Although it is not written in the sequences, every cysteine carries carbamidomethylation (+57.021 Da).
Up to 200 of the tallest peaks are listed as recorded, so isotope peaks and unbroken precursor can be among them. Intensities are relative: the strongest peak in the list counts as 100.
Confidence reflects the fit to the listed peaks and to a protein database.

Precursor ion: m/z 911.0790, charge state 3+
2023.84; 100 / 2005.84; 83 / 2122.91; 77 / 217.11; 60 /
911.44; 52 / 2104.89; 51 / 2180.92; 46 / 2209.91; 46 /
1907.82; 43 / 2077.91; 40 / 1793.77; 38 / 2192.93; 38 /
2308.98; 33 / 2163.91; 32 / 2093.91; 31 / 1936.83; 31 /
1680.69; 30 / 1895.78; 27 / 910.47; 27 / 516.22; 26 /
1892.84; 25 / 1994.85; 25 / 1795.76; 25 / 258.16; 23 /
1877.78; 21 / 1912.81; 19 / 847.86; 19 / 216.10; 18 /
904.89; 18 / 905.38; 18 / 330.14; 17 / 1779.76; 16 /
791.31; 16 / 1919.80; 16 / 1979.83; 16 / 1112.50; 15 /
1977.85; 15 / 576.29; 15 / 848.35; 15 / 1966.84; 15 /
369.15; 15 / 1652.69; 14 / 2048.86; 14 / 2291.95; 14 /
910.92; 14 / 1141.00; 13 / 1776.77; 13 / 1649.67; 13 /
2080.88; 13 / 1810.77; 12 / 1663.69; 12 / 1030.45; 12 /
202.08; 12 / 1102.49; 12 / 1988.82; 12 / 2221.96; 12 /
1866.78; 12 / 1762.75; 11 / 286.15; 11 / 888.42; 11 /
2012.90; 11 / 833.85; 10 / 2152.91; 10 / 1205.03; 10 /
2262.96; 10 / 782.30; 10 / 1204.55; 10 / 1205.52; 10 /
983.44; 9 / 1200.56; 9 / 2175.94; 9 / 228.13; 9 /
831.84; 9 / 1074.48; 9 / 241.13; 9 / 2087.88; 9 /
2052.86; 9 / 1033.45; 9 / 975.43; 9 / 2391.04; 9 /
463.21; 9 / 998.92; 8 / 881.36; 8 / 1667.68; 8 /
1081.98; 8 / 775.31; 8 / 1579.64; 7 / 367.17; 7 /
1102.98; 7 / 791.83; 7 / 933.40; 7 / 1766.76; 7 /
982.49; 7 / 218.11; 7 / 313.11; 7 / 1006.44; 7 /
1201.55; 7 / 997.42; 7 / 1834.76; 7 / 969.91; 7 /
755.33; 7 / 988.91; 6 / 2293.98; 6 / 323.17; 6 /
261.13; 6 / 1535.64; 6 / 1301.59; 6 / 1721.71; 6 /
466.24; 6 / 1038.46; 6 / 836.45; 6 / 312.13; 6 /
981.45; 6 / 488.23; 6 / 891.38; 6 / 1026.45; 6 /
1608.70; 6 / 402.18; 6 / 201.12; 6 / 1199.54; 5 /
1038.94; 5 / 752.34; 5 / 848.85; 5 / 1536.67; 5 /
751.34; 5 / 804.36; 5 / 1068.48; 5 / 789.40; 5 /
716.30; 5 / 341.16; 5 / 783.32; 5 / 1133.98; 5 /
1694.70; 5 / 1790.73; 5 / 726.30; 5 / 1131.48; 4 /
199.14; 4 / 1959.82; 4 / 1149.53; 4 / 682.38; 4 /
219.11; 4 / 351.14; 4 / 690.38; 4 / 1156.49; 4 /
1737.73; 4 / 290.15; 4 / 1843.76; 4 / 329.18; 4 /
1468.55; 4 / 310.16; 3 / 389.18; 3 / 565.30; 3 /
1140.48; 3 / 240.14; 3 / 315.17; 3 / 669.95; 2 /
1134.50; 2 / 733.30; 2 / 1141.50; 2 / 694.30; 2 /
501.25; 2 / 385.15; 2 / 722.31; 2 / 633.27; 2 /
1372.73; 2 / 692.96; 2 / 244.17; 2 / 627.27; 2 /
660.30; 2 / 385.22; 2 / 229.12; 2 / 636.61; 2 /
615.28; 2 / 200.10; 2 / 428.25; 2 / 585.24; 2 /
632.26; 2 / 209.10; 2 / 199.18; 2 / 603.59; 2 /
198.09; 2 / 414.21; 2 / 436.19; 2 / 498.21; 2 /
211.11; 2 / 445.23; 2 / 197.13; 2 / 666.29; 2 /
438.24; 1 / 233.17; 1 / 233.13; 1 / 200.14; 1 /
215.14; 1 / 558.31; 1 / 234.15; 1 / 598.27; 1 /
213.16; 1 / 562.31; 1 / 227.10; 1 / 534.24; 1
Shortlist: unassigned
Measured neutral mass: 2730.215 Da

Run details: The sample under study is from Sordaria macrospora. Digestion enzyme: trypsin. Data acquired on Q Exactive HF. Fragment peaks have been charge-reduced to 1+ wherever their charge could be determined.